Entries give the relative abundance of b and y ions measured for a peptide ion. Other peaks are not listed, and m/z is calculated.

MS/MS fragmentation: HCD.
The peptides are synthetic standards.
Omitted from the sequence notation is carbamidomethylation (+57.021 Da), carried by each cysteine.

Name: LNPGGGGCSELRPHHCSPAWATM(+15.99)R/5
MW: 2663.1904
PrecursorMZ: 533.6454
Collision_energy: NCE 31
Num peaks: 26
175.119 17 y1
212.105 15 y3++
228.134 73 b2
247.623 10 y4++
322.154 16 y2
340.663 8 y5++
423.202 79 y3
424.708 12 y7++
494.239 100 y4
577.260 27 b16+++
606.270 10 b17+++
616.769 8 y10++
622.295 3 y15+++
651.305 8 y16+++
662.300 11 b19+++
680.318 40 y5
724.327 4 b20+++
751.356 12 y6
761.670 7 y20+++
780.677 21 y21+++
781.688 16 b22+++
848.408 18 y7
865.386 10 b16++
908.902 4 b17++
935.440 8 y8
1095.471 4 y9

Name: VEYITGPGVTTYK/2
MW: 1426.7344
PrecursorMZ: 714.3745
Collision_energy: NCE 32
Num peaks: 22
147.113 4 y1
229.118 94 b2
310.176 6 y2
383.211 5 y7++
392.182 48 b3
411.224 9 y3
411.721 1 y8++
505.266 2 b4
512.271 24 y4
600.319 1 y11++
606.313 3 b5
611.340 4 y5
663.335 1 b6
668.361 4 y6
760.388 1 b7
765.414 36 y7
822.436 54 y8
923.483 100 y9
1036.567 24 y10
1118.573 3 b11
1199.631 22 y11
1328.673 2 y12

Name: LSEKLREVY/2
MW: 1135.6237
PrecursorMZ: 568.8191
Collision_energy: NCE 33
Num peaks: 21
182.081 33 y1
201.123 24 b2
281.150 6 y2
330.166 2 b3
364.227 8 b6++
404.240 23 y6++
410.192 1 y3
428.748 27 b7++
458.261 4 b4
468.761 17 y7++
478.282 27 b8++
512.277 100 y8++
566.293 30 y4
571.345 5 b5
679.377 72 y5
727.446 6 b6
807.472 61 y6
856.489 11 b7
936.515 52 y7
955.557 9 b8
1023.547 55 y8

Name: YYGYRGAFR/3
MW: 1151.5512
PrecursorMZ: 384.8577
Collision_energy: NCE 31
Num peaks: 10
175.119 20 y1
303.677 3 y5++
322.187 3 y2
327.134 1 b2
384.155 1 b3
385.209 6 y6++
393.224 3 y3
413.720 100 y7++
450.246 27 y4
495.251 96 y8++

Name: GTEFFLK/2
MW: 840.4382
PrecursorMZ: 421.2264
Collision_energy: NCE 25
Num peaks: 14
147.113 21 y1
159.076 34 b2
260.197 18 y2
277.670 1 y4++
288.119 3 b3
342.192 1 y5++
392.716 11 y6++
407.265 18 y3
435.187 1 b4
554.334 49 y4
582.256 1 b5
683.376 100 y5
695.340 1 b6
784.424 1 y6

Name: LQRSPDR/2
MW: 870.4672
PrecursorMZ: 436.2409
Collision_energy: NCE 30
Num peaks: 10
175.119 100 y1
242.150 14 b2
291.672 4 b5++
315.670 7 y5++
379.699 6 y6++
387.199 9 y3
398.251 8 b3
474.231 21 y4
485.283 8 b4
697.363 72 b6